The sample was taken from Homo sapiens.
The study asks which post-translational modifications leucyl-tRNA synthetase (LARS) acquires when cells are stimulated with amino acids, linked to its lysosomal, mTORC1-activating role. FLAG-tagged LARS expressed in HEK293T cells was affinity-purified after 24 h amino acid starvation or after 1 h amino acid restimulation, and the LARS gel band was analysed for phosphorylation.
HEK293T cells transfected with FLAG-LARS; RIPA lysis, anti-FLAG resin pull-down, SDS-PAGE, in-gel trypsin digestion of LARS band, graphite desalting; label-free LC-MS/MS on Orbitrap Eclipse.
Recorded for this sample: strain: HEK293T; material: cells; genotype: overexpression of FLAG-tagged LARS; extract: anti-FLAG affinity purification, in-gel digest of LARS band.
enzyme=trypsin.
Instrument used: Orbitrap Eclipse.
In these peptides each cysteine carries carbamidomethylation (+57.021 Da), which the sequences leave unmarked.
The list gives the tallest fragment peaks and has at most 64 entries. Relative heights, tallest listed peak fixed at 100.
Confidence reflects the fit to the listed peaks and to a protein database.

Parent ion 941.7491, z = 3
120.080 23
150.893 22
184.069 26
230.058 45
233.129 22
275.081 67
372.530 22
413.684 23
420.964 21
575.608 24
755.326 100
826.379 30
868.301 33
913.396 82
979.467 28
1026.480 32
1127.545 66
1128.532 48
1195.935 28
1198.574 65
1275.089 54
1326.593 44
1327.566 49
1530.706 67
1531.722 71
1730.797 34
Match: CNPYMDSPQSIGFQATISAPHMHAY
Reliability: strong, 90%
Alternative assignments: -
Mods: only the fixed ones; Monoisotopic mass: 2822.2251 Da; Mass error: +0.1 ppm; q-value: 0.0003; Protein match: Protein-L-isoaspartate(D-aspartate) O-methyltransferase (PCMT1, P22061); Position in protein: 43-67; Taxon: Homo sapiens; Observed mass: 2822.225 Da; Peptide ends: one end was not made by the enzyme; Order taken from the database: C1-N2, P3-S7, P8-Q9, S10-I11, G12-Q14, P20-Y25
Peak labels: 755.326 y6, 913.396 y8, 1531.722 y14 13C, 1530.706 y14, 275.081 b2, 1127.545 y10, 1198.574 y11, 1275.089 y23²⁺, 1730.797 y16, 868.301 b7, 1026.480 y9, 826.379 y7, 120.080 immonium F, 413.684 y7²⁺